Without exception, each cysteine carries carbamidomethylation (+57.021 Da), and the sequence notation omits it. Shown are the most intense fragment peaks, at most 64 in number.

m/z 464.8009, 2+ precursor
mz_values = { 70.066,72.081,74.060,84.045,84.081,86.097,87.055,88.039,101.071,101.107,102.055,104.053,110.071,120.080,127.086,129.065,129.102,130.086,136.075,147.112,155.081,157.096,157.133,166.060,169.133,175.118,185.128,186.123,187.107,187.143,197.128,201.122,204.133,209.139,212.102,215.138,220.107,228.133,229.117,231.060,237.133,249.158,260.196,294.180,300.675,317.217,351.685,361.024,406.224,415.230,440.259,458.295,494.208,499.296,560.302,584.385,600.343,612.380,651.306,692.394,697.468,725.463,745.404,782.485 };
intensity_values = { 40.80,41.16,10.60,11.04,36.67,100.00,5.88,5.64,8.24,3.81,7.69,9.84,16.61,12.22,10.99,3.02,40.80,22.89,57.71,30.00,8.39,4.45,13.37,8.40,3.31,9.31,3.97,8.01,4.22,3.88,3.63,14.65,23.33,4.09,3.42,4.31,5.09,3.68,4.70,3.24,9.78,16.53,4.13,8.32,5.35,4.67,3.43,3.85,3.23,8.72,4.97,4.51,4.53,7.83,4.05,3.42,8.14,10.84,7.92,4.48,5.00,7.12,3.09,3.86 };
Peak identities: 147.11 is y(1) +K | 204.13 is y(2) +G | 317.22 is y(3) +L | 499.30 is b(4) | 612.38 is b(5) +L | 725.46 is b(6) +L | 782.49 is b(7) +G | 129.10 is y(1)-H2O | 130.09 is y(1)-NH3 | 186.12 is y(2)-H2O | 187.11 is y(2)-NH3 | 584.39 is a(5) | 697.47 is a(6) | 74.06 is Imm-T | 84.05 is Imm-Q-NH3 | 84.08 is Imm-K-NH3 | 86.10 is Imm-L/I | 101.07 is Imm-Q | 101.11 is Imm-K
ID: RLQTLLGK
Confidence: confident
Could also be: none close
PTMs: none
Calculated monoisotopic mass: 927.5866 Da
Mass error: +0.7 ppm
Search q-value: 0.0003
Taxon: Sparus aurata
Observed mass: 927.587 Da

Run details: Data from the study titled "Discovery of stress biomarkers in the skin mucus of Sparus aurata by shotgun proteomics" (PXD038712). Organism: Sparus aurata. The sample: material: skin mucus; treatment: hypoxia. The digesting enzyme was trypsin. The instrument was Q Exactive.